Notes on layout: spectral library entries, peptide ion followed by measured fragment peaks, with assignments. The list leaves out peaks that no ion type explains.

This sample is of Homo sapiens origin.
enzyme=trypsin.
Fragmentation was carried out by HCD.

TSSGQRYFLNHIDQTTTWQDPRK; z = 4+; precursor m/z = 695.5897
101.071	111 <Imm-Q>
110.071	306 <Imm-H>
120.080	152 <Imm-F>
129.102	237 <y1-H2O>
136.075	187 <Imm-Y>
147.112	70 <y1>
159.091	640 <Imm-W>
161.091	165 <a2>
189.086	120 <b2>
200.636	111 <y3++>
244.090	59 <int(DQ)>
254.161	70 <int(PR)>
400.264	999 <y3>
415.216	79 <y6++>
465.738	50 <y7++>
515.296	65 <y4>
643.350	214 <y5>
646.308	208 <b11++>
691.337	181 <precursor-NH3++++>
691.585	126 <precursor-NH3++++ M+1>
702.852	102 <b12++>
760.360	182 <b13++>
815.890	113 <b14-NH3++>
824.395	170 <b14++>
829.422	183 <y6>
864.427	56 <y21+++>
865.911	120 <b15-H2O++>
866.416	146 <b15-H2O++ M+1>
874.917	63 <b15++>
875.411	79 <b15++ M+1>
916.430	121 <b16-H2O++>
925.436	46 <b16++>
927.429	76 <b8>
930.475	100 <y7>
966.955	116 <b17-H2O++>
967.456	160 <b17-NH3++>
975.966	75 <b17++>
1031.529	48 <y8>
1040.513	57 <b9>
1154.556	155 <b10>
Reliability: 0.99

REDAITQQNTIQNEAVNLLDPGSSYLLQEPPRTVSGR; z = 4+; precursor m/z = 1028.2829
101.072	25 <Imm-Q>
136.075	25 <Imm-Y>
175.118	15 <y1>
198.086	13 <int(NT-H2O)>
200.138	19 <int(NL-CO)>
214.117	13 <int(VN)>
216.096	19 <int(NT)>
226.081	20 <int(NE-H2O)>
228.133	21 <int(NL)>
230.112	15 <int(TQ)>
243.107	25 <int(QN)>
244.091	25 <int(NE)>
315.128	35 <int(NEA)>
327.201	14 <int(VNL)>
372.148	31 <int(QNE)>
401.175	26 <b3>
435.248	28 <y8++>
443.186	23 <int(QNEA)>
472.211	50 <b4>
570.272	67 <b10-H2O++>
579.278	89 <b10++>
585.295	174 <b5>
615.323	29 <y17+++>
626.812	16 <b11-H2O++>
627.315	19 <b11-H2O++ M+1>
668.335	24 <b6-H2O>
669.322	13 <b6-NH3>
686.343	65 <b6>
756.872	24 <b13++>
801.930	16 <y14++>
812.877	25 <b14-NH3++>
814.400	84 <b7>
821.389	95 <b14++>
845.448	17 <y15++>
848.398	36 <b15-NH3++>
852.470	30 <y8-NH3>
856.908	29 <b15++>
869.491	72 <y8>
873.958	17 <y16++>
897.438	13 <b16-H2O++>
897.937	23 <b16-NH3++>
906.436	19 <b16++>
913.482	26 <y17-H2O++>
913.971	35 <y17-NH3++>
922.481	999 <y17++>
942.459	72 <b8>
963.466	22 <b17++>
970.996	16 <y18-H2O++>
971.478	16 <y18-NH3++>
979.994	154 <y18++>
1011.494	37 <b18-NH3++>
1020.013	79 <b18++>
1036.537	201 <y19++>
1056.503	40 <b9>
1093.080	68 <y20++>
1139.532	26 <b10-H2O>
1150.098	193 <y21++>
1157.550	54 <b10>
1199.634	92 <y22++>
1235.158	71 <y23++>
1242.637	32 <a11>
1253.600	17 <b11-NH3>
1270.633	109 <b11>
1299.682	19 <y24++>
1356.695	33 <y25++>
1398.694	43 <b12>
1412.207	23 <y26-NH3++>
1420.734	31 <y26++>
Reliability: 0.90

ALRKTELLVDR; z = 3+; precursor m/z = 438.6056
157.135	165 <a2>
158.093	59 <y1-NH3>
175.120	549 <y1>
185.130	50 <b2>
199.182	74 <int(LL-CO)>
227.176	37 <int(LL)>
231.098	36 <int(TE)>
251.654	37 <y4++>
273.121	71 <y2-NH3>
276.686	49 <b5-H2O++>
285.691	99 <b5++>
290.147	201 <y2>
341.231	56 <b3>
350.213	113 <b6++>
372.190	43 <y3-NH3>
389.215	882 <y3>
397.749	67 <b7-H2O++>
406.755	177 <b7++>
432.599	88 <precursor-H2O+++>
463.300	55 <b8++>
469.330	141 <b4>
502.301	999 <y4>
552.365	37 <b5-H2O>
556.829	40 <y9-NH3++>
565.341	69 <y9++>
570.377	55 <b5>
615.386	326 <y5>
621.883	61 <y10++>
671.422	77 <a6>
681.411	43 <b6-H2O>
699.420	273 <b6>
726.413	50 <y6-H2O>
744.429	99 <y6>
812.503	125 <b7>
Reliability: 0.99